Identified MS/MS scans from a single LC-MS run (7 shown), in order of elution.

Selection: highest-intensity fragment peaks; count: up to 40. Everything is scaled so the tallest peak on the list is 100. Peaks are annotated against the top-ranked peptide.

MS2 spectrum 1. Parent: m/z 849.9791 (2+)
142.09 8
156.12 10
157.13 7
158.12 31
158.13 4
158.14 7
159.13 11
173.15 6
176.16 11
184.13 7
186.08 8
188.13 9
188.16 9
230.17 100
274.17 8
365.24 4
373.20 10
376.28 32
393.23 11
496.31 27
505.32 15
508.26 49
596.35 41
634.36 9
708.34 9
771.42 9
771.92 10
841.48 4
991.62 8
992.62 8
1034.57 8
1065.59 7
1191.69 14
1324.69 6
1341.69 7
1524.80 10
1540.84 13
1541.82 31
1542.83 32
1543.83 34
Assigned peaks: 230.17 whole tag, 365.24 a1, 376.28 y1, 393.23 b1, 496.31 y4++, 505.32 y2, 508.26 b2, 596.35 y6++, 634.36 y3, 708.34 b4, 991.62 y4, 992.62 y4 13C, 1065.59 b5, 1191.69 y6
First choice: (tmt)-YDAEK(tmt)EEK(tmt), confident
Monoisotopic mass: 1697.9445 Da
Intensity explained: 52%
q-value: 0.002
Observed mass: 1697.944 Da

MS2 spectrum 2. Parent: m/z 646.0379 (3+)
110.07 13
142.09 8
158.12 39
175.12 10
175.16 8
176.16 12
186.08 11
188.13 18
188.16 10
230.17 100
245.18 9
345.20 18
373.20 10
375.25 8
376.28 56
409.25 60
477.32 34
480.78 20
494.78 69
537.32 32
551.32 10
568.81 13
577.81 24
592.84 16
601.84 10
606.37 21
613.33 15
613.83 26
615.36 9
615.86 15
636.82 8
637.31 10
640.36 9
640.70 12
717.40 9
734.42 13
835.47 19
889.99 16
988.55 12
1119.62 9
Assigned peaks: 230.17 whole tag, 345.20 b1, 376.28 y1, 409.25 b3++, 477.32 y2, 494.78 b5++, 551.32 b6++, 592.84 b7-H2O++, 601.84 b7++, 606.37 y3, 640.36 precursor-NH3+++, 640.70 precursor-NH3+++ 13C, 717.40 y4-NH3, 734.42 y4, 835.47 y5, 988.55 b5, 1119.62 y8
First choice: (tmt)-DK(tmt)DGNITQETK(tmt), confident
Monoisotopic mass: 1935.0882 Da
Intensity explained: 58%
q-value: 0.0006
Observed mass: 1935.092 Da

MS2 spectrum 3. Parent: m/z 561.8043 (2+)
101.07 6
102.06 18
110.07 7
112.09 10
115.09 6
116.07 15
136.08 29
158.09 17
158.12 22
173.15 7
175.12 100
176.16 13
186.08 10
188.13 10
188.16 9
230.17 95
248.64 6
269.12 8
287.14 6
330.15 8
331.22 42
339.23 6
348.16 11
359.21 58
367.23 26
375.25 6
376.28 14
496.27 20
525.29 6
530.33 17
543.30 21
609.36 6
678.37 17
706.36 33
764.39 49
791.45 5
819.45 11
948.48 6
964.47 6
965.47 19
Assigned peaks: 102.06 imm E, 112.09 imm R-NH3, 136.08 imm Y, 158.09 y1-NH3, 175.12 y1, 230.17 whole tag, 287.14 y2-NH3, 330.15 int(PSY-H2O), 331.22 a1, 348.16 int(PSY), 359.21 b1, 525.29 b3-H2O, 543.30 b3, 678.37 a4, 706.36 b4, 764.39 y6, 791.45 a5, 819.45 b5, 948.48 b6
First choice: (tmt)-EPSYLER, confident
Monoisotopic mass: 1121.5920 Da
Intensity explained: 69%
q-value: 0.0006
Observed mass: 1121.594 Da

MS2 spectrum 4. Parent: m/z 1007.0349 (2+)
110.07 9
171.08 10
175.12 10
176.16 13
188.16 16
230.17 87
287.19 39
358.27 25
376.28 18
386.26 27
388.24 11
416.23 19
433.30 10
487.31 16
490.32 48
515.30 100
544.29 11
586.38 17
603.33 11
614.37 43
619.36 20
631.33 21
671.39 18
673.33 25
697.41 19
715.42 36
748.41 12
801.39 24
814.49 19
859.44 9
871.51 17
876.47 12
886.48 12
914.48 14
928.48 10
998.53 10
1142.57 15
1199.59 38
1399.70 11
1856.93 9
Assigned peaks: 110.07 imm H, 230.17 whole tag, 287.19 b1, 358.27 a2, 376.28 y1, 386.26 b2, 433.30 y2, 487.31 a3, 490.32 y3, 515.30 b3, 586.38 a4, 614.37 b4, 619.36 y4, 697.41 b5-H2O, 715.42 b5, 748.41 y5, 814.49 b6, 859.44 y6-NH3, 871.51 b7, 876.47 y6, 998.53 precursor-NH3++, 1142.57 y8, 1199.59 y9, 1399.70 y11
First choice: (tmt)-GVEVTVGHEQEEGGK(tmt), confident
Monoisotopic mass: 2012.0580 Da
Intensity explained: 74%
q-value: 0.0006
Observed mass: 2012.055 Da

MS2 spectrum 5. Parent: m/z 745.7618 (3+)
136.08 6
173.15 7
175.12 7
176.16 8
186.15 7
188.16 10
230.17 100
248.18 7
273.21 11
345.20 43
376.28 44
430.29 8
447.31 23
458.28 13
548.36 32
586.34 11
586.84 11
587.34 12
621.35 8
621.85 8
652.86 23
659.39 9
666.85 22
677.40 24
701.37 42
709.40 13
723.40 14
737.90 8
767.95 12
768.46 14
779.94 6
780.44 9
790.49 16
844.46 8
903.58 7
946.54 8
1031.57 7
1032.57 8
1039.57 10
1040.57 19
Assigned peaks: 230.17 whole tag, 345.20 b1, 376.28 y1, 430.29 a2, 447.31 y2, 458.28 b2, 548.36 y3, 586.34 b3, 586.84 b6++, 587.34 b6++ 13C, 659.39 y4-H2O, 666.85 b7++, 677.40 y4, 701.37 b4, 723.40 b8++, 767.95 y9++, 768.46 y9++ 13C, 779.94 b9++, 780.44 b9++ 13C, 790.49 y5, 844.46 b10++, 903.58 y6
First choice: (tmt)-DLQDK(tmt)NC(cam)LLETAK(tmt), confident
Monoisotopic mass: 2234.2549 Da
Intensity explained: 73%
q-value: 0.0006
Observed mass: 2234.264 Da

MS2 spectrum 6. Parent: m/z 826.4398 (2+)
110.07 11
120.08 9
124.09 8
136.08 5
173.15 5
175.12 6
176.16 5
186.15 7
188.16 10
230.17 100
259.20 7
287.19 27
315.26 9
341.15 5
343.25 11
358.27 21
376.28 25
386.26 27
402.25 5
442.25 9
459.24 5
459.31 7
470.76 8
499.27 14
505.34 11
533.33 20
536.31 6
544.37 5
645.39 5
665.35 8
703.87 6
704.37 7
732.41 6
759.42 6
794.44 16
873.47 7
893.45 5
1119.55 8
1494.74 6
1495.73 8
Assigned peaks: 120.08 imm F, 230.17 whole tag, 259.20 a1, 287.19 b1, 341.15 int(PEN), 358.27 a2, 386.26 b2, 402.25 y3, 505.34 a3, 533.33 b3, 703.87 b10++, 704.37 b10++ 13C, 759.42 b5, 873.47 b6, 893.45 y7, 1119.55 y9
First choice: (tmt)-GVFPENFTERVQ, confident
Monoisotopic mass: 1650.8569 Da
Intensity explained: 57%
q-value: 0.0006
Observed mass: 1650.865 Da

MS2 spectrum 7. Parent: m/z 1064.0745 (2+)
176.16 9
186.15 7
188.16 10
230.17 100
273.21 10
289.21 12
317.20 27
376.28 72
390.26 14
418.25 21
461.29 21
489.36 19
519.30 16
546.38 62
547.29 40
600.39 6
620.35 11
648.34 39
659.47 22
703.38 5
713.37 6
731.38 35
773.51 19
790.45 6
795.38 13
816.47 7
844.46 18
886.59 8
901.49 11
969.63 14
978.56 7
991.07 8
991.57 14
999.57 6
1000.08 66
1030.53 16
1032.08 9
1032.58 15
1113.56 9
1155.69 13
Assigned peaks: 230.17 whole tag, 289.21 a1, 317.20 b1, 376.28 y1, 390.26 a2, 418.25 b2, 489.36 y2, 519.30 a3, 546.38 y3, 547.29 b3, 620.35 a4, 648.34 b4, 659.47 y4, 731.38 b5-CH4SO, 773.51 y5, 795.38 b5, 844.46 b6-CH4SO, 886.59 y6, 901.49 b7-CH4SO, 969.63 y7-CH4SO, 1030.53 b8-CH4SO, 1032.08 precursor-CH4SO++, 1032.58 precursor-CH4SO++ 13C, 1155.69 y9-CH4SO
First choice: (tmt)-STETM(ox)IGEM(ox)INLGLK(tmt), confident
Monoisotopic mass: 2126.1369 Da
Intensity explained: 76%
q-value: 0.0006
Observed mass: 2126.134 Da

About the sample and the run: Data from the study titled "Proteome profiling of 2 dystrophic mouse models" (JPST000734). This one is from Mus musculus. Sample conditions: strain: C57BL/6 background; material: tibialis anterior muscle; health: mixed: healthy and Duchenne muscular dystrophy models; time: 16 weeks of age; multiplexed genotypes: wild type, mdx, mdx52 (3 mice each); fraction: IEF fraction 48. Proteins were subjected to digestion with trypsin. Instrument and fragmentation method: Q Exactive, HCD.